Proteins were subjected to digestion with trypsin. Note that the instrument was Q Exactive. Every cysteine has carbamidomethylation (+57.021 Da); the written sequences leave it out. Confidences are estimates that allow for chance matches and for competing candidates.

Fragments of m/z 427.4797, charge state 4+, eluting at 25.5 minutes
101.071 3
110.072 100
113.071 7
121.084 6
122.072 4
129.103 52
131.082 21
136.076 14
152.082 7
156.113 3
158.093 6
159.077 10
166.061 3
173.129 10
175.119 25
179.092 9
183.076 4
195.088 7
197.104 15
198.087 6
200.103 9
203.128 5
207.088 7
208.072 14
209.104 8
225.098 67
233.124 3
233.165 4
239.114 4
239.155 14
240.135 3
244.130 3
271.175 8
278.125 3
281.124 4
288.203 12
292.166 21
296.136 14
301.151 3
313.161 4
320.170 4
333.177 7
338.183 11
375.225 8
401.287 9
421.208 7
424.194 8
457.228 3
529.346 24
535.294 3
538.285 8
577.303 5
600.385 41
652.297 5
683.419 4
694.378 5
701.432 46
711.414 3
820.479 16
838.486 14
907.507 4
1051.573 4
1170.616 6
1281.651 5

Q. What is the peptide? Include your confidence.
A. ISHAQTGSSHTAGAILR (prob. 0.99)

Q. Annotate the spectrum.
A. 101.07 imm. Q, 110.07 imm. H, 131.08 TG-CO internal, 158.09 y_1-NH3, 159.08 TG internal, 173.13 a_2, 175.12 y_1, 197.10 SH-CO internal, 200.10 AQ internal, 207.09 SH-H2O internal, 209.10 HA internal, 225.10 SH internal, 239.11 HT internal, 271.18 y_2-NH3, 278.13 SHA-H2O internal, 288.20 y_2, 296.14 SHA internal, 301.15 AQT internal, 320.17 b_3-H2O, 338.18 b_3, 401.29 y_3, 424.19 SHAQ internal, 529.35 y_5, 535.29 y_11++, 577.30 y_12-NH3++, 600.39 y_6, 683.42 y_7-H2O, 701.43 y_7, 820.48 y_8-H2O, 838.49 y_8, 907.51 y_9-H2O, 1051.57 y_11-H2O, 1170.62 y_12, 1281.65 y_13-NH3

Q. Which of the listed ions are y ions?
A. y1, y2, y3, y5, y6, y7, y8, y11 and y12.